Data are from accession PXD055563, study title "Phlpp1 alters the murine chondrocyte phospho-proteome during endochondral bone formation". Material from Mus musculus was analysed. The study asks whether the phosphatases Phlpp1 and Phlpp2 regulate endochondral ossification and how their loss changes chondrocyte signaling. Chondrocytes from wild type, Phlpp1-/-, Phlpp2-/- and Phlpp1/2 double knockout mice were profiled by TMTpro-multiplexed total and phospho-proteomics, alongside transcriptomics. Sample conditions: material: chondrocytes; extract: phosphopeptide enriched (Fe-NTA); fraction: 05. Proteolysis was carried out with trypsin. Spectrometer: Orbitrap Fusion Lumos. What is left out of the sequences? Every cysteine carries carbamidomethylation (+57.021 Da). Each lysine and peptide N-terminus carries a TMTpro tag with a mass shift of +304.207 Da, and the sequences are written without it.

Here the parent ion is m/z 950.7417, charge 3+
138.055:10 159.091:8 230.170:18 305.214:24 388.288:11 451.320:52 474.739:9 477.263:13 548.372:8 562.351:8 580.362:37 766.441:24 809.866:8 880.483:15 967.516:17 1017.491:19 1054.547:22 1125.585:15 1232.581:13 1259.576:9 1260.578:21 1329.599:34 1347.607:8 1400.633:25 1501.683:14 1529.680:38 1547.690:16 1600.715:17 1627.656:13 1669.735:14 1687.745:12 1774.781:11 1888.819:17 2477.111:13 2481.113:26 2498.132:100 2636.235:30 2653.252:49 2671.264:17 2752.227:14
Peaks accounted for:
ion	m/z
y1	451.320
y2	580.362
y3	766.441
y4	880.483
y5	967.516
y6	1054.547
y7	1125.585
b2	477.263
b6++	474.739
y2-H2O	562.351
b7-H3PO4	1017.491
b9-H3PO4	1260.578
b12-H3PO4	1627.656
imm W	159.091
whole tag	305.214
Sequences that fit:
  GDRGEES[Phospho]NES[Phospho]AEASSNWEK (prob. 70%)
  GDRGEES[Phospho]NESAEAS[Phospho]SNWEK (prob. 25%)
Precursor neutral mass: 2849.203 Da